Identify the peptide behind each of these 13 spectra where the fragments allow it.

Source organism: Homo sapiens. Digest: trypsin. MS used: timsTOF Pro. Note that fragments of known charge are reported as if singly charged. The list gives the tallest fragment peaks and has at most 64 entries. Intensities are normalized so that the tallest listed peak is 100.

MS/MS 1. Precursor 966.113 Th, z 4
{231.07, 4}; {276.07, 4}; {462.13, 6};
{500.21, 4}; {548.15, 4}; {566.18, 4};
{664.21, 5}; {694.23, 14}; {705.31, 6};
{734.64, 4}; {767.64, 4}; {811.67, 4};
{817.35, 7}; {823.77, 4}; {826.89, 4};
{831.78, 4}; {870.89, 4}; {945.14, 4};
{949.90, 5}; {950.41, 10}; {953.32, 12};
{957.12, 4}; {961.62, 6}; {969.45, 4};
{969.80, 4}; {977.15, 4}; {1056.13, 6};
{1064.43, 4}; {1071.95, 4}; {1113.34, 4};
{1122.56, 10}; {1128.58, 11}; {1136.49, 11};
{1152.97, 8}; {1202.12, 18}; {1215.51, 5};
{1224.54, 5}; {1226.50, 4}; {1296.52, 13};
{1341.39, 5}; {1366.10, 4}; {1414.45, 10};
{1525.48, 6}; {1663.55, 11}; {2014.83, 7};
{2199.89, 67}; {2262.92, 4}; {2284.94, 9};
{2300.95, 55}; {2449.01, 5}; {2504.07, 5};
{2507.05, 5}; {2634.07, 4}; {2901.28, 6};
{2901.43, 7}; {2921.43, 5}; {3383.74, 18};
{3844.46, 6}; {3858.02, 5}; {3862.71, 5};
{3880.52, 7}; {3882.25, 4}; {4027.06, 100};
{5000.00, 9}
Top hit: C[Carbamidomethyl]VENEC[Cysteinyl]VC[Carbamidomethyl]DEGFTGEDC[Carbamidomethyl]SELIC[Carbamidomethyl]PNDC[Carbamidomethyl]FDRGR 0.35
Assigned peaks: 2199.89 y18 | 2300.95 y19 | 1296.52 y10 | 953.32 b7 | 1136.49 y9 | 1414.45 b11 | 961.62 precursor-H2O^4+ | 705.31 y11^2+ | 462.13 int. C[Carbamidomethyl]DEG | 1215.51 y20-H2O^2+ | 949.90 y15^2+ | 1113.34 b8 | 2634.07 y22 | 767.64 y19^3+ | 1071.95 y17^2+

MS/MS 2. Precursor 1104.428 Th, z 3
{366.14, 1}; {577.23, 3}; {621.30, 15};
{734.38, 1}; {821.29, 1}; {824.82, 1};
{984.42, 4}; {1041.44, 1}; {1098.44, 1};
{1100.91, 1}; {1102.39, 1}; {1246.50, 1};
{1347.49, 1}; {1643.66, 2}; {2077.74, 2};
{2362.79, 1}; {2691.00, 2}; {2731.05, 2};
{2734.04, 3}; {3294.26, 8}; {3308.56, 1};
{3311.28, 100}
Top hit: SC[Carbamidomethyl]TDIDEC[Carbamidomethyl]EDNPNIC[Carbamidomethyl]DGGQC[Carbamidomethyl]TNIPGEYR with a sodium ion in place of a proton (+21.982 Da) (unlocalised) 0.40
Assigned peaks: 621.30 y5 | 577.23 b5 | 2691.00 b23 | 824.82 y14^2+ | 734.38 y6 | 821.29 b7 | 2362.79 b20 | 1098.44 precursor-H2O^3+

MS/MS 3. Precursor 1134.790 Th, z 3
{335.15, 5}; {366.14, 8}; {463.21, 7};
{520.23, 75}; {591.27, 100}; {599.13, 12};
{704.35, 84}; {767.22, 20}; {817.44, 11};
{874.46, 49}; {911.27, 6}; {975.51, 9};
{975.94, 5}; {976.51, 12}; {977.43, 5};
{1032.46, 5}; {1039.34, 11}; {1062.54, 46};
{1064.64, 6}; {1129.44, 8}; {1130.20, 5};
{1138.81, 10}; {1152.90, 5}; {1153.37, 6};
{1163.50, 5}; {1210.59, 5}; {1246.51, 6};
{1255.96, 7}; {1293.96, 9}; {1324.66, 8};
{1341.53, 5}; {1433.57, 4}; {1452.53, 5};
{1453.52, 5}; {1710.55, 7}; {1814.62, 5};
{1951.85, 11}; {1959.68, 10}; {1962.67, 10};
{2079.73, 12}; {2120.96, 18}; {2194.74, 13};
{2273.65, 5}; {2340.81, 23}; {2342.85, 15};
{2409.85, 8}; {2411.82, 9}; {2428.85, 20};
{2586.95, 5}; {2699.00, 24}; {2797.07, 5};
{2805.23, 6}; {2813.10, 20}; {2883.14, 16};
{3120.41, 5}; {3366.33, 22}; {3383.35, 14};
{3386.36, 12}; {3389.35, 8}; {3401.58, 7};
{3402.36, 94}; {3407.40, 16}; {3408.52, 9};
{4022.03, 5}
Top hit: C[Cysteinyl]TC[Carbamidomethyl]DPAGSQNEGIC[Carbamidomethyl]DSYTDFSTGLIAGQC[Carbamidomethyl]R 0.85
Formula: C134H208N40O54S5; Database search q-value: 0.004
Assigned peaks: 591.27 y5 | 3402.36 precursor | 704.35 y6 | 520.23 y4 | 874.46 y8 | 1062.54 y10 | 2699.00 b24 | 2340.81 b20 | 767.22 b6 | 2120.96 y19 | 2883.14 b26 | 599.13 b4 | 817.44 y7 | 1039.34 b9 | 1959.68 b17-H2O | 975.51 y9 | 2409.85 b21-H2O | 1324.66 y12 | 463.21 y3 | 1710.55 b15-NH3 | 1153.37 b10 | 911.27 b8 | 1814.62 b16 | 1032.46 y18^2+ | 975.94 y17^2+ | 335.15 y2 | 1452.53 b13

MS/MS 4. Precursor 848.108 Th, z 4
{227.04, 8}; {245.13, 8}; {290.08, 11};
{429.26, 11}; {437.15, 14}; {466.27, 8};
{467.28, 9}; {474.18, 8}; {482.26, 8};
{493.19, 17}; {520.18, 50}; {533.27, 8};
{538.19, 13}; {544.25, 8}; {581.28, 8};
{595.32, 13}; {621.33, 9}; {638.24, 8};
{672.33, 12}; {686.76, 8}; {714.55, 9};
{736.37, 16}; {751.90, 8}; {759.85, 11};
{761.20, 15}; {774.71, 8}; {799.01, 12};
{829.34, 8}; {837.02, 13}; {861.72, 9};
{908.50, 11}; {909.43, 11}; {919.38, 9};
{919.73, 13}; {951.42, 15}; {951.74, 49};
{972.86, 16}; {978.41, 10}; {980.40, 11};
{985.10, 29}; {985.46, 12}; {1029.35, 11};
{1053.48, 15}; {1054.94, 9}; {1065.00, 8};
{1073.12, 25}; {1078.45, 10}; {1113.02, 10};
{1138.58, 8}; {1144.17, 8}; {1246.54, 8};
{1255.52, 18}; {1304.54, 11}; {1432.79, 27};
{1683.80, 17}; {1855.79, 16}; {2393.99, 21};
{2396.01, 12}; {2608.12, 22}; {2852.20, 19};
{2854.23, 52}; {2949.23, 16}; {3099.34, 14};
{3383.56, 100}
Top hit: EC[Carbamidomethyl]FTPFVN[Deamidated]GSFFEHDGQPYC[Carbamidomethyl]EVHYHER 0.40
Assigned peaks: 520.18 b4-H2O | 985.10 y24^3+ | 2608.12 y21 | 2393.99 y19 | 2852.20 y23 | 2949.23 b24 | 951.42 y23^3+ | 437.15 b3 | 538.19 b4 | 837.02 y20^3+ | 1304.54 y21^2+ | 290.08 b2 | 978.41 y15^2+

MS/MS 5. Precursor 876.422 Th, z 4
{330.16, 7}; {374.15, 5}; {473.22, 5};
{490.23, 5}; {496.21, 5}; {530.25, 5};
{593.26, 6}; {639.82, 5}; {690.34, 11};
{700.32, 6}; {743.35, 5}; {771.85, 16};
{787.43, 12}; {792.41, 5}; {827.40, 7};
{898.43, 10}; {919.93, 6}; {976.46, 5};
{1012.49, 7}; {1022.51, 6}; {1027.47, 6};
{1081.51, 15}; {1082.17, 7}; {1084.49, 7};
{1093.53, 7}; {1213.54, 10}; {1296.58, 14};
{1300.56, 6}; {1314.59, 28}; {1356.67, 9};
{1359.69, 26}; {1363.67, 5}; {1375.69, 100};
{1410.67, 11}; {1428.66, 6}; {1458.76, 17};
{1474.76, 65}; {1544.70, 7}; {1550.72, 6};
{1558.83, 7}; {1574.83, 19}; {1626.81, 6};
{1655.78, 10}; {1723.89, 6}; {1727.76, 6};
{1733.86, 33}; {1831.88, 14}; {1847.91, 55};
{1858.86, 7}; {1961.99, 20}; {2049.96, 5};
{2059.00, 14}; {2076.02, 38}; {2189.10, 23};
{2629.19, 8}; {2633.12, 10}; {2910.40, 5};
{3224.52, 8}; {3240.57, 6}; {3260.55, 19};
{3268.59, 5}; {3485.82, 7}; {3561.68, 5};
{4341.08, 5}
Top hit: IESSSSHVAEGETLDLNC[Carbamidomethyl]VVP[Oxidation]GQAHAQVTWHK 0.35; alternatively IESSSSHVAEGETLDLNC[Carbamidomethyl]VVPGQAHAQVTW[Oxidation]HK 0.25; alternatively IESSSSHVAEGETLDLNC[Carbamidomethyl]VVPGQAH[Oxidation]AQVTWHK 0.05; alternatively IESSSSHVAEGETLDLNC[Carbamidomethyl]VVPGQAHAQVTWH[Oxidation]K 0.05
Assigned peaks (top candidate): 1375.69 y12 | 1474.76 y13 | 1847.91 y16 | 2076.02 y18 | 1733.86 y15 | 1314.59 b13 | 2189.10 y19 | 3260.55 y30 | 771.85 b15^2+ | 2059.00 y18-NH3 | 1296.58 b13-H2O | 787.43 y14^2+ | 1655.78 b16 | 1213.54 b12 | 898.43 b9 | 1084.49 b11 | 827.40 b8 | 330.16 b3 | 1027.47 b10 | 473.22 int. NC[Carbamidomethyl]VV | 374.15 int. NC[Carbamidomethyl]V

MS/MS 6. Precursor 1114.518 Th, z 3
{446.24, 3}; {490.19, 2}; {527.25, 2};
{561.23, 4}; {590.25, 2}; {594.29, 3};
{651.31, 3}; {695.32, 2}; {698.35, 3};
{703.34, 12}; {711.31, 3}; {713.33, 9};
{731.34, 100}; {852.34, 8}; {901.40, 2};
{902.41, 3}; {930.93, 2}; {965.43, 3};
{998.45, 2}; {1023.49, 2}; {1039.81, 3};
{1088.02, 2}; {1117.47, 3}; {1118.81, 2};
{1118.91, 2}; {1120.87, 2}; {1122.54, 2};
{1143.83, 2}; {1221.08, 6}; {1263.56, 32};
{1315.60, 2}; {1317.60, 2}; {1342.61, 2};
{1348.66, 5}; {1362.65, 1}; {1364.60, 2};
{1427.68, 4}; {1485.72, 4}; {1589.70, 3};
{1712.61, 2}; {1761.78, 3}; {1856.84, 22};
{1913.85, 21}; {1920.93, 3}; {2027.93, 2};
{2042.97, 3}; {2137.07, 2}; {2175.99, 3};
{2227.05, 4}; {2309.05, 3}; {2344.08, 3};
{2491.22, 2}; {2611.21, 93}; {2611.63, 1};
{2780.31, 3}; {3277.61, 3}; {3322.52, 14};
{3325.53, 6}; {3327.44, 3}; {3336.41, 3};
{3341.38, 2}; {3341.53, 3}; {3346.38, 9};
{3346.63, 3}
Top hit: GFP[Oxidation]GDAGLP[Oxidation]GPP[Oxidation]GFLGPP[Oxidation]GPAGTP[Oxidation]GQIDC[Carbamidomethyl]DTDVK 0.35
Assigned peaks: 731.34 b8 | 2611.21 y26 | 1263.56 y11 | 1856.84 y18 | 1913.85 y19 | 703.34 a8 | 713.33 b8-H2O | 852.34 y7 | 1221.08 y24^2+ | 1485.72 b16 | 561.23 b6 | 1920.93 b21 | 3341.53 precursor | 965.43 y8 | 711.31 y13^2+ | 2344.08 y23 | 1589.70 y15 | 901.40 b10 | 490.19 b5 | 998.45 b11 | 527.25 int. P[Oxidation]GQID | 1364.60 y12 | 1315.60 b14 | 1362.65 y27^2+

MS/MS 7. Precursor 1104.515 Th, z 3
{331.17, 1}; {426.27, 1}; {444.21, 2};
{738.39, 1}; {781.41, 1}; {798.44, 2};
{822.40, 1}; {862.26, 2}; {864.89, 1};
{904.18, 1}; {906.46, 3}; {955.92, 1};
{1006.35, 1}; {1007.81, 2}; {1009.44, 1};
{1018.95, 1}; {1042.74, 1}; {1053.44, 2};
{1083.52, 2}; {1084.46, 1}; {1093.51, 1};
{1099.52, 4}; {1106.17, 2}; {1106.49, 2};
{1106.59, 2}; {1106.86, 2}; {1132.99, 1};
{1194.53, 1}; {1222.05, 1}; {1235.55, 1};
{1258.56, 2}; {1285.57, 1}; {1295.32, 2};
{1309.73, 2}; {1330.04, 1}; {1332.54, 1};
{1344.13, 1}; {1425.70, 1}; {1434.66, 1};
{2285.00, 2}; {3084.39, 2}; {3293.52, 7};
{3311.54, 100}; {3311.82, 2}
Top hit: LNTDIAGLASAIDM[Oxidation]STNYNSDSLHFSNVFR plus a sodium ion in place of a proton (+21.982 Da), site not determined 0.40
Assigned peaks: 3311.54 precursor | 906.46 y7 | 1106.59 y9 | 3084.39 y28 | 444.21 b4 | 2285.00 y19 | 798.44 b8 | 1434.66 y26^2+ | 1222.05 y21^2+ | 781.41 b8-NH3 | 1009.44 y17-NH3^2+

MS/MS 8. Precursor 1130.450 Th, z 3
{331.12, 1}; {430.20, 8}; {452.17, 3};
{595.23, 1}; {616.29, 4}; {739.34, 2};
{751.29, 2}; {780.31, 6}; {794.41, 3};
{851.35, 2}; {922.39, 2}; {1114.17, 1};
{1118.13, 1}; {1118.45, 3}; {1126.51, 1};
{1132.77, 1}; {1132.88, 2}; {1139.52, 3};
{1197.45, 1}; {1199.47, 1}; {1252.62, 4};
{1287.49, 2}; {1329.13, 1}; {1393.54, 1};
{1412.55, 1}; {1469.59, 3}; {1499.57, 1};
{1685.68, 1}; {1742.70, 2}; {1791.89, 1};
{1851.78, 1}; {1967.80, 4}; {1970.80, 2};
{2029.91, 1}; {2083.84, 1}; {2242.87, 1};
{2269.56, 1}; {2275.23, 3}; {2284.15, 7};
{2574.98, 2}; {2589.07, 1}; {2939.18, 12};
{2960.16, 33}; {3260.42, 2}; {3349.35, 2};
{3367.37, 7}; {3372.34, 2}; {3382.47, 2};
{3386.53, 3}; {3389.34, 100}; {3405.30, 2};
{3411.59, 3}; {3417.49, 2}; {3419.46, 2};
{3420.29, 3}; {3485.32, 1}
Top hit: DSQVPGPIGC[Carbamidomethyl]NC[Carbamidomethyl]DPQGSVSSQC[Carbamidomethyl]DAAGQC[Carbamidomethyl]QC[Carbamidomethyl]K and a sodium ion in place of a proton (+21.982 Da), position not fixed by the fragments 0.40
Assigned peaks: 3389.34 precursor | 2960.16 y27 | 430.20 b4 | 780.31 y6 | 1967.80 y18 | 794.41 b8 | 1742.70 y16 | 851.35 y7 | 922.39 y8 | 1685.68 y15 | 1412.55 y12 | 1197.45 y10 | 1499.57 y13 | 595.23 y4 | 331.12 b3

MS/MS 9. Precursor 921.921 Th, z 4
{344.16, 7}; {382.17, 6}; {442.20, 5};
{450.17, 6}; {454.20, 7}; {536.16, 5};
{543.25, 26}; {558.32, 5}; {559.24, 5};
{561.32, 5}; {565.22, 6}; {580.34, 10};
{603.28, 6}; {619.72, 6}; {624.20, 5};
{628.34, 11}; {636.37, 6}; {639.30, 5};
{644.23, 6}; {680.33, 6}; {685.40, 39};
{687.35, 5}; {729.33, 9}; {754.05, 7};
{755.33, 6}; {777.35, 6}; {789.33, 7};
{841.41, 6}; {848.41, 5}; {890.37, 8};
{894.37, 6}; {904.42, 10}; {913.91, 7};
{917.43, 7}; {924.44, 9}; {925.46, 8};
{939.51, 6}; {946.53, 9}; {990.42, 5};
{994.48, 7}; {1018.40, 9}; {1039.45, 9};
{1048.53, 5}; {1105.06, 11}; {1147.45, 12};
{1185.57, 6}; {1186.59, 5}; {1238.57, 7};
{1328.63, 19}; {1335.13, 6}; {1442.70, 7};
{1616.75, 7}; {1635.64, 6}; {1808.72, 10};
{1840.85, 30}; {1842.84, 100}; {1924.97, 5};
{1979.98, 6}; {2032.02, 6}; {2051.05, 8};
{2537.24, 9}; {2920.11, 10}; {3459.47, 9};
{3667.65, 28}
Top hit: KVWSALPYTIC[Carbamidomethyl]KDESVTAGTSNEEEC[Carbamidomethyl]WN[Deamidated]GHSK 0.75
Assigned peaks: 685.40 b6 | 543.25 y5 | 1147.45 y9 | 729.33 y6 | 1018.40 y8 | 917.43 precursor-H2O^4+ | 789.33 y21^3+ | 2032.02 b18-H2O | 565.22 y9-H2O^2+ | 1635.64 y14

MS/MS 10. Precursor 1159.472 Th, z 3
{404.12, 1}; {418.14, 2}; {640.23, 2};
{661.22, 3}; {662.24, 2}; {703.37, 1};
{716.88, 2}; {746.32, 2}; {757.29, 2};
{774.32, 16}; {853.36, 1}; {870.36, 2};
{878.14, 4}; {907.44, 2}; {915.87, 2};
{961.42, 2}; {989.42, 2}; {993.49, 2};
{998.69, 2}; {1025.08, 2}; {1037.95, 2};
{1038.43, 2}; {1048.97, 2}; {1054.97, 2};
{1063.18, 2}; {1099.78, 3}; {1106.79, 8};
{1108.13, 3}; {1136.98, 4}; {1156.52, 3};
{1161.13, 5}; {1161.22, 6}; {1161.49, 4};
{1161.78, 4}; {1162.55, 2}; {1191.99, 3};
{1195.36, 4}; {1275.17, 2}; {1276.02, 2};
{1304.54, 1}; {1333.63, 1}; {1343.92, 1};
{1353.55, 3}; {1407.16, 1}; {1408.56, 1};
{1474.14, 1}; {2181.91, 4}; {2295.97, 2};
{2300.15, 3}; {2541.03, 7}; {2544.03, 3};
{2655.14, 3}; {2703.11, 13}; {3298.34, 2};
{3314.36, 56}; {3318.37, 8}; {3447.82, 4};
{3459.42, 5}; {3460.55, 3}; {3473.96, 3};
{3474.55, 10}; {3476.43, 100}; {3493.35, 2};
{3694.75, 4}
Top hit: EKDEC[Carbamidomethyl]TATPSSFNKC[Carbamidomethyl]HC[Carbamidomethyl]GEPEHEETPEN[Deamidated]R 0.55; alternatively EKDEC[Carbamidomethyl]TATPSSFN[Deamidated]KC[Carbamidomethyl]HC[Carbamidomethyl]GEPEHEETPENR 0.05
Assigned peaks (top candidate): 3476.43 precursor | 1353.55 b12 | 662.24 b5 | 746.32 y6

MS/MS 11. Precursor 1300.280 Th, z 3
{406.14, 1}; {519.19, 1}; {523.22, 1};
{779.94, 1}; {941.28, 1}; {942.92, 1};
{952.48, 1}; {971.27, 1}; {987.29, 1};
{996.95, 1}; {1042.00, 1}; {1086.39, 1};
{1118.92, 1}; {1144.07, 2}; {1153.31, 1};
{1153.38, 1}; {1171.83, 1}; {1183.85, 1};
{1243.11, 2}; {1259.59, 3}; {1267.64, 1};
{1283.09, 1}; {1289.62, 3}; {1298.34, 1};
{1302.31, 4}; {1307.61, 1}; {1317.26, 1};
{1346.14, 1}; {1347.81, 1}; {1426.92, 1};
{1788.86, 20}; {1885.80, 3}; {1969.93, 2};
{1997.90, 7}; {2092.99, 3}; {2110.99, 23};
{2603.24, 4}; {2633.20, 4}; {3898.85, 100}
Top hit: NM[Oxidation]QEPIALHEMDTSN[Deamidated]GVLLPFYDPDTSIIYLC[Carbamidomethyl]GK 0.45
Assigned peaks: 3898.85 precursor | 2110.99 b19 | 1788.86 y15 | 1997.90 b18 | 2633.20 b23 | 1259.59 b22^2+ | 2092.99 b19-H2O | 523.22 int. PFYD | 942.92 b17^2+ | 519.19 b4

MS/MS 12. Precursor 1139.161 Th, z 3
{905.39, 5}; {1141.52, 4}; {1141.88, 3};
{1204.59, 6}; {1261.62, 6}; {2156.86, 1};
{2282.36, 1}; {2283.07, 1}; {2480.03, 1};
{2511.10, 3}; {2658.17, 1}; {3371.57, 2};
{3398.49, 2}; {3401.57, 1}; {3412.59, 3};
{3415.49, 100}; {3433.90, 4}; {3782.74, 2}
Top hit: not identified

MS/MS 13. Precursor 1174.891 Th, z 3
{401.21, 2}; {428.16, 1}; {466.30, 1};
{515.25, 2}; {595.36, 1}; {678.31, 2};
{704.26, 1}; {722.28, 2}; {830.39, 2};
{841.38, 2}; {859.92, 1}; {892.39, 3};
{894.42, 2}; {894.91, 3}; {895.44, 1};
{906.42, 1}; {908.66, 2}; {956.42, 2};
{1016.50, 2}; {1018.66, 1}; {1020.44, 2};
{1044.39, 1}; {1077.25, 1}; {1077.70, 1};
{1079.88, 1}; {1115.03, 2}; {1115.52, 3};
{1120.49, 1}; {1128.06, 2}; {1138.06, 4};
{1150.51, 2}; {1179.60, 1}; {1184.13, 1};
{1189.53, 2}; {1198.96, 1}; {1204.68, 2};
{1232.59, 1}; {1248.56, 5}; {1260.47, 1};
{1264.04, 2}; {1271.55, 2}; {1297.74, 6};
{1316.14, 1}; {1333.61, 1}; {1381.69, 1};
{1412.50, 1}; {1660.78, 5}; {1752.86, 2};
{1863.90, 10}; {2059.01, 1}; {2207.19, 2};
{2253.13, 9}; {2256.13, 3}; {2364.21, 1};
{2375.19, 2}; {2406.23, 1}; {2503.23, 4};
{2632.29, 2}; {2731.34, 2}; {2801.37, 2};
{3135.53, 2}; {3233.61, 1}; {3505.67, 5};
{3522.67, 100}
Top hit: EC[Carbamidomethyl]VGFEAVQEVPVGLVQPASATLYDYYNPER, carrying a sodium ion in place of a proton (+21.982 Da) at an undetermined site 0.40
Assigned peaks: 3522.67 precursor | 1863.90 b17 | 2253.13 y20 | 2503.23 y22 | 892.39 b8 | 956.42 y7 | 841.38 y6 | 894.42 y15^2+ | 1020.44 b9 | 2801.37 y25 | 830.39 y14^2+ | 401.21 y3 | 722.28 b6 | 678.31 y5 | 515.25 y4 | 428.16 b4-H2O | 1316.14 y23^2+ | 1333.61 y10 | 704.26 b6-H2O | 3233.61 y29